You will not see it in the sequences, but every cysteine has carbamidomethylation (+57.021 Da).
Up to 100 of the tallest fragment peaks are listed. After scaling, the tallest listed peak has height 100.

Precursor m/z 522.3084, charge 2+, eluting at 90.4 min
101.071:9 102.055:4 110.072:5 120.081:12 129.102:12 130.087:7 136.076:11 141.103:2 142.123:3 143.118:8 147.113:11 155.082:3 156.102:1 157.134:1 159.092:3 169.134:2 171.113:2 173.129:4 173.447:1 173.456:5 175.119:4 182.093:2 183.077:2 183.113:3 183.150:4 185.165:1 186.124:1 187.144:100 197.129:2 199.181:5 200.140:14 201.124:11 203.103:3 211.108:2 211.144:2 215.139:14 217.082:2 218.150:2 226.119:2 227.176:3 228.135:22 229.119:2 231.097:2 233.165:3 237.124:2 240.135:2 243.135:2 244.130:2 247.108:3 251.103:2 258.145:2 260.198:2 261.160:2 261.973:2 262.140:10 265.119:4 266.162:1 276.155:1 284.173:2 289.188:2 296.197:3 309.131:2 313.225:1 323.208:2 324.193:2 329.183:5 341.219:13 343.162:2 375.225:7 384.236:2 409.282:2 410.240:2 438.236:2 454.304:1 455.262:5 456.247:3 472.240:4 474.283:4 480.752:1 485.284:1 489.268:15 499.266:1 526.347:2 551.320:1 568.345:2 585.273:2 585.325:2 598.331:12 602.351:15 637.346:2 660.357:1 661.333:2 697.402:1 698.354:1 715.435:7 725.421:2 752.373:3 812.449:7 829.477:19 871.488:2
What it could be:
1. TLNLLNLDK 99%
Mods: none
Molecular formula: C46H82N12O15
Monoisotopic mass: 1042.6023 Da
Explained intensity: 61%
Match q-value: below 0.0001
Protein's organism: Fusobacterium nucleatum
Precursor neutral mass: 1042.602 Da
Residues whose order the peaks leave open: T1-L2
Peak labels: y1-H2O (129.102), y1-NH3 (130.087), y1 (147.113), a2 (187.144), b2-H2O (197.129), LL-CO internal (199.181), LN-CO internal (200.140), LD-CO internal (201.124), b2 (215.139), LL internal (227.176), LN internal (228.135), LD internal (229.119), y2-H2O (244.130), y2 (262.140), b3 (329.183), LNL internal (341.219), NLD internal (343.162), y3 (375.225), LNLL internal (454.304), NLLN internal (455.262), LNLD internal (456.247), y4-NH3 (472.240), y4 (489.268), y5-NH3 (585.325), y5 (602.351), y6 (715.435), y7-NH3 (812.449), y7 (829.477)

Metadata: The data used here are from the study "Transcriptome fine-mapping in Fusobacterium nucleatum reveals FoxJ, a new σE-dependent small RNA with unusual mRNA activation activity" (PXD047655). Source species: Fusobacterium nucleatum subsp. nucleatum ATCC 23726. Experimental condition: strain: ATCC 23726; material: cells; genome: NZ_CP028109.1. Digestion protease: trypsin. For these measurements the instrument was Orbitrap Fusion and fragmentation was done by HCD.